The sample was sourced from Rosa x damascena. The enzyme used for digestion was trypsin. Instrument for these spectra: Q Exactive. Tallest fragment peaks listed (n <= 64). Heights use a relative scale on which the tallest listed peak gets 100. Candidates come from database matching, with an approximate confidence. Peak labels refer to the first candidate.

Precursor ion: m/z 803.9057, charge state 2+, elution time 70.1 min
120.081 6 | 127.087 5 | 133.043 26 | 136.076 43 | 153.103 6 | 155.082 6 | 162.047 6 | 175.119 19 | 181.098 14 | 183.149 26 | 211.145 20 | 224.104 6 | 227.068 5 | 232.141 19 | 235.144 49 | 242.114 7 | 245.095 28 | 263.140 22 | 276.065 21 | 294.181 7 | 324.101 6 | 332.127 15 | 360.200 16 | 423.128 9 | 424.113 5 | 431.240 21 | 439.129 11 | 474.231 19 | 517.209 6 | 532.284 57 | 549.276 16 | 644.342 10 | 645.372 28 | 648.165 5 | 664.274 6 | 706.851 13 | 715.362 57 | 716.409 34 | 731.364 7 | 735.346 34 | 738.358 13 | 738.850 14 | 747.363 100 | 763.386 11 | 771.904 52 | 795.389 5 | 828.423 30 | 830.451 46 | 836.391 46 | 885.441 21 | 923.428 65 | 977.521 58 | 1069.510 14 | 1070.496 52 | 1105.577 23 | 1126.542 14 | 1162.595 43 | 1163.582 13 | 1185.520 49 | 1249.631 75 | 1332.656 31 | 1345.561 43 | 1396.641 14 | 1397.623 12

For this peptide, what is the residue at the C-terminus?
R = arginine.

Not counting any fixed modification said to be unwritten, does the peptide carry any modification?
Yes, record oxidation on M3.

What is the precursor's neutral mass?
1605.797 Da, the result of (m/z minus 1.00728) times 2.

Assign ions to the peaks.
* 747.363 = y14++
* 1249.631 = y12+
* 977.521 = y9+
* 532.284 = y5+
* 715.362 = y14-CH4SO++
* 771.904 = precursor-CH4SO++
* 830.451 = y8+
* 1162.595 = y11+
* 716.409 = y7+
* 245.095 = internal PM(ox)
* 645.372 = y6+
* 183.149 = a2+
* 1105.577 = y10+
* 431.240 = y4+
* 211.145 = b2+
* 175.119 = y1+
* 232.141 = y2+
* 360.200 = y3+
* 332.127 = internal PM(ox)S
* 738.850 = y14-NH3++
* 738.358 = y14-H2O++
* 294.181 = b3-CH4SO+
* 120.081 = imm F
* 664.274 = internal PM(ox)SGQF
* 517.209 = internal PM(ox)SGQ
* 795.389 = precursor-NH3++

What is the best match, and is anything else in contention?
LPM(ox)SGQFNAITAQGR, probability 99%
Looks chimeric with: VYC(cam)DFSTGETC(cam)IR [z=2] - b2+ 263.140, y6+ 735.346, y7+ 836.391, y8+ 923.428, y9+ 1070.496, y10+ 1185.520, y11+ 1345.561